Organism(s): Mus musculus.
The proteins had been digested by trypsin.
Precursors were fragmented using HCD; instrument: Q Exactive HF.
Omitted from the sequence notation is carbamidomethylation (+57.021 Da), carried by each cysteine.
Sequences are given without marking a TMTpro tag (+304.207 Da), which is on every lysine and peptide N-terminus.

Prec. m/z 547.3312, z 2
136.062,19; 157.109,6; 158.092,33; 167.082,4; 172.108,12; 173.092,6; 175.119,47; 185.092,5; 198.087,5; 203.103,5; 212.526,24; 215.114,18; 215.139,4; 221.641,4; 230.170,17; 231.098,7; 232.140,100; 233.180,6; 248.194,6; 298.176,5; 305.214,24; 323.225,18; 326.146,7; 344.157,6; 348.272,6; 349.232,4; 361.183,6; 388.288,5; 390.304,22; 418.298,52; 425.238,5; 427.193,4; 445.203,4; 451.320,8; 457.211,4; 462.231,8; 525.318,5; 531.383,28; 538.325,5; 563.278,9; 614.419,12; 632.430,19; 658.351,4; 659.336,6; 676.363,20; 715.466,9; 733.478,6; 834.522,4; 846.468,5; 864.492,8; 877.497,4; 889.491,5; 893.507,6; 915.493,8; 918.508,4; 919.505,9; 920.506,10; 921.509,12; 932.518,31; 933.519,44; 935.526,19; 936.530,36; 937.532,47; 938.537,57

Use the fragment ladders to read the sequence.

The precursor is at m/z 547.3312, its charge is 2+, and its neutral mass is 1092.648 Da.

y ions: C-terminus first, starting mass water plus a proton (19.018):
y1 175.119: +156.101 = R
y2 232.140: +57.021 = G
y3 361.183: +129.043 = E
y4 462.231: +101.048 = T
y5 563.278: +101.047 = T
y6 676.363: +113.085 = L/I
Remainder from the last y ion to MH+: 417.29 = L/I with the terminal +304.21

Series: b; read from: N-terminus; start: a proton (1.007):
b1 418.298: +417.291 = L/I with the terminal +304.21
b2 531.383: +113.085 = L/I
b3 632.430: +101.047 = T
b4 733.478: +101.048 = T
MH+ less water exceeds the last b ion by 342.17, corresponding to possibly R + W

The assignment is ILTTEGR, and calculation gives its mass as 1092.646 Da. The ladders do not distinguish L from I.

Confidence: near certain, 99%
Peak annotations:
157.109  y(1)-18
158.092  y(1)-17
175.119  y(1)
185.092  TT-18 internal
203.103  TT internal
215.114  y(2)-17
215.139  LT internal
231.098  TE internal
232.140  y(2)
305.214  tag ion
344.157  y(3)-17
361.183  y(3)
390.304  a(1)
418.298  b(1)
445.203  y(4)-17
462.231  y(4)
531.383  b(2)
538.325  prec-18(2+)
563.278  y(5)
614.419  b(3)-18
632.430  b(3)
658.351  y(6)-18
659.336  y(6)-17
676.363  y(6)
715.466  b(4)-18
733.478  b(4)